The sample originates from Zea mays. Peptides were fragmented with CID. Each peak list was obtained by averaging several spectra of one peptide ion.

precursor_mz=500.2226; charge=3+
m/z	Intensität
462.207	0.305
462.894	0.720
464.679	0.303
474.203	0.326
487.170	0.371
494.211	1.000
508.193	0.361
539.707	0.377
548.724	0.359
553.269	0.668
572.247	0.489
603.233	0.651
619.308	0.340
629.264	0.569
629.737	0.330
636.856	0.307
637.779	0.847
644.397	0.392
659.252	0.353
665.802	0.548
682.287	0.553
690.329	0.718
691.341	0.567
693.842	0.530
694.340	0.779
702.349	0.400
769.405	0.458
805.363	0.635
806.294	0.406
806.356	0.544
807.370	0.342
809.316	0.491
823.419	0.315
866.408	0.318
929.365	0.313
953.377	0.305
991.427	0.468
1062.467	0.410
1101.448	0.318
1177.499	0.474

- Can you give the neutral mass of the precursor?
  Computed: 1497.646 Da. Method: (m/z − 1.00728) × 3.

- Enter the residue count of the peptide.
  Peptide length = 12 residues.

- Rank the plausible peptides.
  HSPDAWDHMQFK - high

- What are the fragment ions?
  464.679 b8-H2O²⁺ | 494.211 p-H2O³⁺ | 508.193 b5 | 553.269 y4 | 603.233 b10²⁺ | 629.264 y10-NH3²⁺ | 637.779 y10²⁺ | 690.329 y5 | 691.341 y5 M+1 | 805.363 y6 | 806.356 y6 M+1 | 807.370 y6 M+2 | 809.316 b7 | 991.427 y7 | 1062.467 y8 | 1177.499 y9